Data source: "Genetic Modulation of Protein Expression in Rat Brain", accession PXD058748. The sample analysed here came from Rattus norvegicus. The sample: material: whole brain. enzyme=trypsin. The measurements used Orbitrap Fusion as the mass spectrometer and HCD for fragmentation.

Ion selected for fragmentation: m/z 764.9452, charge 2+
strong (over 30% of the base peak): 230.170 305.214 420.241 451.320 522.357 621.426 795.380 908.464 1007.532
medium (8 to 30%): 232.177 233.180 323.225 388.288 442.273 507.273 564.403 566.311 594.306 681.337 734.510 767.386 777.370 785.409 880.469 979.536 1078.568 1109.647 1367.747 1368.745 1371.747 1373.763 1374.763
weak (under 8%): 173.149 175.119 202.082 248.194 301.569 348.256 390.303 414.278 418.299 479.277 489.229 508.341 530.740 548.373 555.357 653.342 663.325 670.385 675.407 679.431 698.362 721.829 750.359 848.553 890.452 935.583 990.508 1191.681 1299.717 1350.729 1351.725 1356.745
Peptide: [TMTpro]-DSSSNLVAK[TMTpro]
Conf.: near certain, 99%
Modified residues: a TMTpro tag on the N-terminus and a TMTpro tag on K9 | Molecular formula: C53[13C]14H115N13[15N]4O22 | Monoisotopic mass: 1527.8754 Da | Mass error: +0.3 ppm | From protein: non-specific serine/threonine protein kinase (Pak6, A0ABK0LCF1) | Protein positions: 297-305 | Organism: Rattus norvegicus | Observed mass: 1527.876 Da | Order not fixed by the main ion series: none
Marked peaks:
451.320  y1
522.357  y2
621.426  y3
734.510  y4
848.553  y5
935.583  y6
1109.647  y8
420.241  b1
507.273  b2
594.306  b3
681.337  b4
795.380  b5
908.464  b6
1007.532  b7
1078.568  b8
663.325  b4-H2O
777.370  b5-H2O
890.452  b6-H2O
990.508  b7-NH3
479.277  a2
566.311  a3
653.342  a4
767.386  a5
880.469  a6
979.536  a7
202.082  int(SN)
305.214  whole tag